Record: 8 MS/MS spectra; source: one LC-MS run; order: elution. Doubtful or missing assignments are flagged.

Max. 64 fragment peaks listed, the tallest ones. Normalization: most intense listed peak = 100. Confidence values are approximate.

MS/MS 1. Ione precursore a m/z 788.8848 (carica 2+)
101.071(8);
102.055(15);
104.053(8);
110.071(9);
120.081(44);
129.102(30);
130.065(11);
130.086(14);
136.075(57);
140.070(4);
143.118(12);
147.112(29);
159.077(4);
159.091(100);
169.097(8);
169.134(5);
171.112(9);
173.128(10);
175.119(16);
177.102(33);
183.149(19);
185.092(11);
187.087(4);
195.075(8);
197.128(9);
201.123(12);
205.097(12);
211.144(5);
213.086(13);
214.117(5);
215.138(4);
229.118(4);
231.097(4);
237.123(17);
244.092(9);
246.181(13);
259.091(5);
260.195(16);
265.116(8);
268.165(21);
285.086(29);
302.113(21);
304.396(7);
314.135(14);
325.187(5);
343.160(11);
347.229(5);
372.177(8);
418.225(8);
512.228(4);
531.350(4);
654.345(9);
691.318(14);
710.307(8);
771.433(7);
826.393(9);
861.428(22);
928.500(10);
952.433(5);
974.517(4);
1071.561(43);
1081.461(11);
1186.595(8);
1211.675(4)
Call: GFWDPLGLSADGDVK
How sure: 99%
Backbone bonds with an ion: 9 of 14
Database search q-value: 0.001
Order not fixed by the main ion series: G1-F2, G7-L8, S9-D11, G12-D13
Marked peaks:
- Imm-F, 120.081
- y1-H2O, 129.102
- y1-NH3, 130.086
- y1, 147.112
- Imm-W, 159.091
- a2, 177.102
- b2-H2O, 187.087
- b2, 205.097
- int ADG, 244.092
- y2, 246.181
- int PLG, 268.165
- y4, 418.225
- y7, 691.318
- y9, 861.428
- y10, 974.517
- y11, 1071.561
- y12, 1186.595

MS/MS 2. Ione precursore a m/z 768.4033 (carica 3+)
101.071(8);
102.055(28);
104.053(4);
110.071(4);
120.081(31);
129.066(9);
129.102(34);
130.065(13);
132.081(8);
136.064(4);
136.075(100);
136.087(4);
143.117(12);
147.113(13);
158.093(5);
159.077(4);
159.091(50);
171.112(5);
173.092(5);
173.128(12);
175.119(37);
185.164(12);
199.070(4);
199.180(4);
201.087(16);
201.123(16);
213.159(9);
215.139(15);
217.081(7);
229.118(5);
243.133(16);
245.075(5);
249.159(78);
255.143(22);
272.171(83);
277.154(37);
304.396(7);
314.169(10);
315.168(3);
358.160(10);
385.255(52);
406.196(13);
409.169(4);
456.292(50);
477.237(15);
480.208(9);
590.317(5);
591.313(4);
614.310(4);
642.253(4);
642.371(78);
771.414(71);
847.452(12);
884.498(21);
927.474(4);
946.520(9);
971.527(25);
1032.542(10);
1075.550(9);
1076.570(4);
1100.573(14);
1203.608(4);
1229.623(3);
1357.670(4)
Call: YLEAVKE(me)VEGAESLEWALPR
How sure: 45%
Other contenders: YLEAVK(me)EVEGAESLEWALPR (confidence 30%)
Same sequence; the site is what is uncertain.
Marked peaks for the leading candidate:
- int GA-CO, 101.071
- Imm-E, 102.055
- int GA, 129.066
- Imm-Y, 136.075
- int AV-CO, 143.117
- y1-NH3, 158.093
- Imm-W, 159.091
- int AV, 171.112
- int EA-CO, 173.092
- int SL-CO, 173.128
- y1, 175.119
- int ES-H2O, 199.070
- int EA, 201.087
- int SL, 201.123
- int LE-CO, 215.139
- int ES, 217.081
- int VE, 229.118
- int LE, 243.133
- a2, 249.159
- y2-NH3, 255.143
- y2, 272.171
- b2, 277.154
- int LEA, 314.169
- y3, 385.255
- b3, 406.196
- y4, 456.292
- b4, 477.237
- y5, 642.371
- y6, 771.414
- b7, 847.452
- y7, 884.498
- b8, 946.520
- y8, 971.527
- y9, 1100.573
- y12, 1357.670

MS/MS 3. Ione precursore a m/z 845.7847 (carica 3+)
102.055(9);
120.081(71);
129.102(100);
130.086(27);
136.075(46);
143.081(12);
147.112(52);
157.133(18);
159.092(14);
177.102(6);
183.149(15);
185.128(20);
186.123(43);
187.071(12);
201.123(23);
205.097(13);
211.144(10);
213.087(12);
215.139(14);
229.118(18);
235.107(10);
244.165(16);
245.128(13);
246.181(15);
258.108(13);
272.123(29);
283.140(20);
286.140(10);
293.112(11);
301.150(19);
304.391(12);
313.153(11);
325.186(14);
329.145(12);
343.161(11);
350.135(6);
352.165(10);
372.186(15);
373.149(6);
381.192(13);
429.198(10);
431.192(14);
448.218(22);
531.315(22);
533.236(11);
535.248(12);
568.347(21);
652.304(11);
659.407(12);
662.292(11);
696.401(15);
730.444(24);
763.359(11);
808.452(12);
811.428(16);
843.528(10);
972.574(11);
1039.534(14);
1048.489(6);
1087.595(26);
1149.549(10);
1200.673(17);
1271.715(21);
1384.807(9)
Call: GKDAYEVGDLTLALDEIAKGEVVK as its M+2 isotope
How sure: 99%
Backbone bonds with an ion: 17 of 23
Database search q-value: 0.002
Order not fixed by the main ion series: G1-K2, E6-V7, G8-L10, G20-V22
Marked peaks:
- Imm-E, 102.055
- y1-H2O, 129.102
- y1-NH3, 130.086
- Imm-Y, 136.075
- y1, 147.112
- b2, 186.123
- y2, 246.181
- int VGD, 272.123
- b3-H2O, 283.140
- int EVG, 286.140
- b3, 301.150
- int DAY, 350.135
- b4, 372.186
- int ALDE, 429.198
- y5, 531.315
- b5, 535.248
- y6, 659.407
- y7, 730.444
- b7, 763.359
- y8, 843.528
- y9, 972.574
- b10, 1048.489
- y10, 1087.595
- b11, 1149.549
- y11, 1200.673
- y12, 1271.715
- y13, 1384.807

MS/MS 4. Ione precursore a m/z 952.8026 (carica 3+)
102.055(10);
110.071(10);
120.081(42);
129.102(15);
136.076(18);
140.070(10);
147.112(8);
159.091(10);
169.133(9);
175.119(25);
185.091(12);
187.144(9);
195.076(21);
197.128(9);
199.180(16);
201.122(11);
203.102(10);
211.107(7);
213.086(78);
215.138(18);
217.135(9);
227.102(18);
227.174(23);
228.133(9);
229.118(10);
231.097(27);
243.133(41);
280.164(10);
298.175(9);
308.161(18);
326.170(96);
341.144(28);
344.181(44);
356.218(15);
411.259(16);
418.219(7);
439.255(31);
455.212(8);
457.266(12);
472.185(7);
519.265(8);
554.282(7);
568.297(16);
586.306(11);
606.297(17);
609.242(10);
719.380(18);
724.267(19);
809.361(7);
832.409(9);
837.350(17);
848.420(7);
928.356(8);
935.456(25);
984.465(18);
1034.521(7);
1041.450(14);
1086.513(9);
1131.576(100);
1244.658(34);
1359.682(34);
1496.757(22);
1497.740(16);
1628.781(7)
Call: Q(deam)TLLEVGFPENMHDLPVSELSTGWR
How sure: 99%
Backbone bonds with an ion: 18 of 24
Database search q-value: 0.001
Order not fixed by the main ion series: Q1-T2, G7-F8, P9-M12, G23-W24
Marked peaks:
- a1, 102.055
- Imm-H, 110.071
- Imm-F, 120.081
- Imm-W, 159.091
- int PV-CO, 169.133
- y1, 175.119
- int TL-CO, 187.144
- int PV, 197.128
- int LL-CO, 199.180
- int LS, 201.122
- a2, 203.102
- int EV-H2O, 211.107
- b2-H2O, 213.086
- int TL, 215.138
- int PE, 227.102
- int LL, 227.174
- int EV, 229.118
- b2, 231.097
- int LE, 243.133
- b3-H2O, 326.170
- int PEN, 341.144
- b3, 344.181
- int LLE, 356.218
- y3, 418.219
- b4-H2O, 439.255
- b4, 457.266
- int PENM, 472.185
- y4, 519.265
- b5-H2O, 568.297
- b5, 586.306
- y5, 606.297
- int PENMH, 609.242
- y6, 719.380
- int PENMHD, 724.267
- y7, 848.420
- y8, 935.456
- y17++, 984.465
- y9, 1034.521
- y19++, 1086.513
- y10, 1131.576
- y11, 1244.658
- y12, 1359.682
- y13, 1496.757

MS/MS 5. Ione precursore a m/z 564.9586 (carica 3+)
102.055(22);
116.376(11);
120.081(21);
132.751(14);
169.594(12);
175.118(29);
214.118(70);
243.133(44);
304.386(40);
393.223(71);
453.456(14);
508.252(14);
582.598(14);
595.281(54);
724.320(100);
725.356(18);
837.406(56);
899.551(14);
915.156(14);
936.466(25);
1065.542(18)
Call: GGVIGMLEVIESDFAR
How sure: 99%
Backbone bonds with an ion: 8 of 15
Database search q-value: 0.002
Order not fixed by the main ion series: G1-V3, I4-E8, F14-A15
Marked peaks:
- Imm-E, 102.055
- Imm-F, 120.081
- y1, 175.118
- b3, 214.118
- int LE, 243.133
- y3, 393.223
- y4, 508.252
- y5, 595.281
- y6, 724.320
- y7, 837.406
- y8, 936.466

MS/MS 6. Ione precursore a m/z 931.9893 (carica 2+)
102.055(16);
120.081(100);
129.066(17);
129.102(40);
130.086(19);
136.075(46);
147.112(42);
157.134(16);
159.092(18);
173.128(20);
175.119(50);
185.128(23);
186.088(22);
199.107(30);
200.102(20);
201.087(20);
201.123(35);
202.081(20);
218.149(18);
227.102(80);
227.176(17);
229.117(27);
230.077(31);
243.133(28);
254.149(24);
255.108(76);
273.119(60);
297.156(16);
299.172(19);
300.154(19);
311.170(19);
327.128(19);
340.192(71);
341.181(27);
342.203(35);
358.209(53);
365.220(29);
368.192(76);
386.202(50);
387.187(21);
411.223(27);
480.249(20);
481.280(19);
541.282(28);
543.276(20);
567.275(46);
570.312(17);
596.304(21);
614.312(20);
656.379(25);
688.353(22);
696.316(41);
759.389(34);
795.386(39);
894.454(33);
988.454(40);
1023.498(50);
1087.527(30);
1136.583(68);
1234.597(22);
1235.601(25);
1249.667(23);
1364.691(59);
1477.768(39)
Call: AGGSIIDILEVVESDFAK
How sure: 99%
Backbone bonds with an ion: 16 of 17
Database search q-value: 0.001
Order not fixed by the main ion series: A1-G2
Marked peaks:
- Imm-E, 102.055
- Imm-F, 120.081
- b2, 129.066
- y1-H2O, 129.102
- y1-NH3, 130.086
- y1, 147.112
- b3, 186.088
- y2-NH3, 201.123
- int GGS, 202.081
- y2, 218.149
- int II, 227.176
- int ID, 229.117
- int LE, 243.133
- b4-H2O, 255.108
- b4, 273.119
- int IID, 342.203
- a5, 358.209
- y3, 365.220
- b5-H2O, 368.192
- b5, 386.202
- y4, 480.249
- b6-H2O, 481.280
- y5, 567.275
- b7-H2O, 596.304
- b7, 614.312
- y6, 696.316
- y7, 795.386
- y8, 894.454
- y9, 1023.498
- y10, 1136.583
- y11, 1249.667
- y12, 1364.691
- y13, 1477.768

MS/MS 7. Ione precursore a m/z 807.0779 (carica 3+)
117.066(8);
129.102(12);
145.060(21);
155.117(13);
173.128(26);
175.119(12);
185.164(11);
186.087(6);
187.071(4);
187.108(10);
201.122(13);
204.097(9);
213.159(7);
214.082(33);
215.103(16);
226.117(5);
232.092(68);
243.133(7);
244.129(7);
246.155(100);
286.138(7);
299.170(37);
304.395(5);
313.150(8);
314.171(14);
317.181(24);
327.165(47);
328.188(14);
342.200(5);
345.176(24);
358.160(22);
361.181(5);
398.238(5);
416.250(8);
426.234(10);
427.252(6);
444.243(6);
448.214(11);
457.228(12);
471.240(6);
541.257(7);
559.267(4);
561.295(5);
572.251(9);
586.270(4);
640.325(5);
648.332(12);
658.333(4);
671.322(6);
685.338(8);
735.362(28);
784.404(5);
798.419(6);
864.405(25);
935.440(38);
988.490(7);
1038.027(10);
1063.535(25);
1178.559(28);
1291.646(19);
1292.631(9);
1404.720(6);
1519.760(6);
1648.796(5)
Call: SGSIVDVLEDLLDKAQ(deam)SSLSDAR
How sure: 99%
Backbone bonds with an ion: 21 of 22
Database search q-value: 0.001
Order not fixed by the main ion series: S1-G2
Marked peaks:
- a2, 117.066
- b2, 145.060
- int SI-CO, 173.128
- y1, 175.119
- int IV-CO, 185.164
- int DA, 187.071
- int VD-CO, 187.108
- int SI, 201.122
- a3, 204.097
- int IV, 213.159
- b3-H2O, 214.082
- int VD, 215.103
- b3, 232.092
- int LE, 243.133
- int DK, 244.129
- y2, 246.155
- int VDV, 314.171
- a4, 317.181
- b4-H2O, 327.165
- int IVD, 328.188
- int VLE, 342.200
- b4, 345.176
- int LED, 358.160
- y3, 361.181
- a5, 416.250
- b5-H2O, 426.234
- int IVDV, 427.252
- b5, 444.243
- y4, 448.214
- int DVLE, 457.228
- int LEDL, 471.240
- b6-H2O, 541.257
- b6, 559.267
- y5, 561.295
- b7-H2O, 640.325
- y6, 648.332
- b7, 658.333
- y7, 735.362
- y8, 864.405
- y9, 935.440
- y18++, 988.490
- y19++, 1038.027
- y10, 1063.535
- y11, 1178.559
- y12, 1291.646
- y13, 1404.720
- y14, 1519.760
- y15, 1648.796

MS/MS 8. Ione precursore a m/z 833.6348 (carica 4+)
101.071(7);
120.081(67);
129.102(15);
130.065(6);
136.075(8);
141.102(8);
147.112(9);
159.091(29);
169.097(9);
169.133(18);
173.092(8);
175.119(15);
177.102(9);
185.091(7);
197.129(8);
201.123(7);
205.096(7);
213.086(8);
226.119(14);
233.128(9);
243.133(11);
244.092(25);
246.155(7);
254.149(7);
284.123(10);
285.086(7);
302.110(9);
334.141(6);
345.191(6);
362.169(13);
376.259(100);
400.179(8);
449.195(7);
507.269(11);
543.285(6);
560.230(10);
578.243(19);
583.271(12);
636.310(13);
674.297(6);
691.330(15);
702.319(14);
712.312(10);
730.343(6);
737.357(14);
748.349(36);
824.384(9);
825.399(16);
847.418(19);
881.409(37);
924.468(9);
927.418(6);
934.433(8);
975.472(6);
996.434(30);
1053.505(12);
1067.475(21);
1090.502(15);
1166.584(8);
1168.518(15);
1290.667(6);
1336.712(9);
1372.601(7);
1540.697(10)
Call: AFE(me)SELGVQDPVGFWDPAGFTADGSTENFAR
How sure: 60%
Marked peaks:
- Imm-Q, 101.071
- Imm-F, 120.081
- int PA-CO, 141.102
- Imm-W, 159.091
- int PA, 169.097
- int PV-CO, 169.133
- int TA, 173.092
- y1, 175.119
- int GF-CO, 177.102
- int DP-CO, 185.091
- int PV, 197.129
- int GF, 205.096
- int DP, 213.086
- int PAG, 226.119
- int EL, 243.133
- int QD, 244.092
- y2, 246.155
- int PVG, 254.149
- int DPA, 284.123
- b3, 362.169
- int GVQD, 400.179
- b4, 449.195
- y4, 507.269
- b5-H2O, 560.230
- b5, 578.243
- y5, 636.310
- b6, 691.330
- int PVGFWD, 702.319
- b7-H2O, 730.343
- y6, 737.357
- b7, 748.349
- y7, 824.384
- b8, 847.418
- y8, 881.409
- b9, 975.472
- y9, 996.434
- y10, 1067.475
- b10, 1090.502
- y11, 1168.518
- y13, 1372.601
- y15, 1540.697

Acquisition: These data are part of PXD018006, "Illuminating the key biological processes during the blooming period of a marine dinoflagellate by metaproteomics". Taxonomy: Prorocentrum donghaiense. Recorded for this sample: material: cells (field phytoplankton); setting: coastal sea, dinoflagellate bloom area; extract: tryptic peptides, high-pH reversed-phase fraction. Digest: trypsin. Instrument: Q Exactive HF; fragmentation: HCD.